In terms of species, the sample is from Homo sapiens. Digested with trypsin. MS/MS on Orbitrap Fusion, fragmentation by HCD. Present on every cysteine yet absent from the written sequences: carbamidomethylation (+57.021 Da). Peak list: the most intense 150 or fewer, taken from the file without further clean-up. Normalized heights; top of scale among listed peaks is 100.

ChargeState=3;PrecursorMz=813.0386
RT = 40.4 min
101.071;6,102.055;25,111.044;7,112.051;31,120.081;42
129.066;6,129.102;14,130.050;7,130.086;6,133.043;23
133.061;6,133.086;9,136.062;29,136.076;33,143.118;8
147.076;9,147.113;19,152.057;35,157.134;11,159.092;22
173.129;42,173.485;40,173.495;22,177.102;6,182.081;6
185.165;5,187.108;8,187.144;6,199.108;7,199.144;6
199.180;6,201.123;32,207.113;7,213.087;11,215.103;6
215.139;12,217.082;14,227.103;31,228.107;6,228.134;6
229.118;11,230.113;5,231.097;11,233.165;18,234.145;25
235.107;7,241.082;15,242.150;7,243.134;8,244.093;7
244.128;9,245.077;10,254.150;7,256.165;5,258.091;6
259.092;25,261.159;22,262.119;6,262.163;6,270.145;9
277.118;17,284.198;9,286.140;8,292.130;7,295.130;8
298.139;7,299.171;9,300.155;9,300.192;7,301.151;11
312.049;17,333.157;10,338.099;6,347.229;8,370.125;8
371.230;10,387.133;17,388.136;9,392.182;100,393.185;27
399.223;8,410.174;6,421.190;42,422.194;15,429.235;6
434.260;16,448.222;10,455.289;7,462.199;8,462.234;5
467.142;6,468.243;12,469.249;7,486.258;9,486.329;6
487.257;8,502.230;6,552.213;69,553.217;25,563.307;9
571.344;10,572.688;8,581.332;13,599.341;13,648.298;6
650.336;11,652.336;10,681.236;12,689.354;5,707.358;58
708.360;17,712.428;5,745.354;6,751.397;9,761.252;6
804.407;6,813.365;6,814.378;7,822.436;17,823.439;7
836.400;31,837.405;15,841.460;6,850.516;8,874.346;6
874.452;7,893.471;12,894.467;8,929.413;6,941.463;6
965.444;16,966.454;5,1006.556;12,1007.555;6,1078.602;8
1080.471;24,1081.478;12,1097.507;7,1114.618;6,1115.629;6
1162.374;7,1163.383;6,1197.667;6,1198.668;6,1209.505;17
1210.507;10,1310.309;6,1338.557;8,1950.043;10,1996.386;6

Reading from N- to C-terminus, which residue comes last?
Residue: lysine (K).

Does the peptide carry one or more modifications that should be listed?
No.

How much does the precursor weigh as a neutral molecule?
Neutral mass = 3 × (m/z − 1.00728) = 2436.094 Da.

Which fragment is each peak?
147.113 = y1 +K, 234.145 = y2 +S, 347.229 = y3 +I, 434.260 = y4 +S, 563.307 = y5 +E, 650.336 = y6 +S, 707.358 = y7 +G, 836.400 = y8 +E, 965.444 = y9 +E, 1080.471 = y10 +D, 1209.505 = y11 +E, 1338.557 = y12 +E, 201.123 = b2 +SI, 300.192 = b3 +V, 429.235 = b4 +E, 486.258 = b5 +G, 599.341 = b6 +I, 712.428 = b7 +I, 841.460 = b8 +E, 129.102 = y1-H2O, 130.086 = y1-NH3, 468.243 = b5-H2O, 581.332 = b6-H2O, 173.129 = a2, 571.344 = a6, 284.198 = int. GII, 286.140 = int. VEG, 300.155 = int. EGI, 370.125 = int. EEE-H2O, 388.136 = int. EEE, 399.223 = int. IVEG, 102.055 = Imm-E, 469.249 = b5-H2O 13C, 708.360 = y7 13C, 837.405 = y8 13C, 966.454 = y9 13C, 1081.478 = y10 13C, 1210.507 = y11 13C

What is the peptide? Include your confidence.
SIVEGIIEEEEEDEEGSESISK 0.99

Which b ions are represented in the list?
b2, b3, b4, b5, b6, b7 and b8.

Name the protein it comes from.
Protein phosphatase methylesterase 1 (PPME1, Q9Y570), residues 249 to 270.